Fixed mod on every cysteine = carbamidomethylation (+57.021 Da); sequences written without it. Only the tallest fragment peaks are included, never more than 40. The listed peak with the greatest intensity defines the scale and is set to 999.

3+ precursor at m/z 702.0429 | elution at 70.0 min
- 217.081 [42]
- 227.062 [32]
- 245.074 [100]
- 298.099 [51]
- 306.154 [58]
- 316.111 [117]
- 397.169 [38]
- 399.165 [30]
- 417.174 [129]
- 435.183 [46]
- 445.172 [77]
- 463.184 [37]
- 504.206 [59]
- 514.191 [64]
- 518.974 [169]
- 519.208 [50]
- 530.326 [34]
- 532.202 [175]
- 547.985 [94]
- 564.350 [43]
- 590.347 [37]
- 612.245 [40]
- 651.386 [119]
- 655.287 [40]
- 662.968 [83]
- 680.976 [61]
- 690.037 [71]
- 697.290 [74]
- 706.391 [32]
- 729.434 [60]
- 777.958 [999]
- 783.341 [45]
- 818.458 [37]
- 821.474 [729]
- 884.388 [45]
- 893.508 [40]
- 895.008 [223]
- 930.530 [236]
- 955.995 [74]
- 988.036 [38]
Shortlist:
* EDAFSPGVLEKLDLTGLTAK, 99%
Modified residues: none | Elemental formula: C94H154N22O32 | Calculated mass: 2103.1100 Da | Error: -1.5 ppm | Share of listed intensity explained: 69% | Backbone bonds with an ion: 10 of 19 | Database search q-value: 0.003 | Cleavage: one end was not made by the enzyme | Order not shown by the fragments: G7-V8, L9-E10, K11-L12, D13-L14, T15-K20
Fragment matches: 590.347 -> y_6 | 818.458 -> y_8 | 530.326 -> y_10++ | 651.386 -> y_12++ | 729.434 -> y_14++ | 777.958 -> y_15++ | 821.474 -> y_16++ | 895.008 -> y_17++ | 930.530 -> y_18++ | 988.036 -> y_19++ | 245.074 -> b_2 | 316.111 -> b_3 | 463.184 -> b_4 | 227.062 -> b_2-H2O | 298.099 -> b_3-H2O | 445.172 -> b_4-H2O | 532.202 -> b_5-H2O | 217.081 -> a_2

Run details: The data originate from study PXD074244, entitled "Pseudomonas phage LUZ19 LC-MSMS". The sample was taken from Pseudomonas phage LUZ19. Protease used: trypsin. Source instrument: impact II.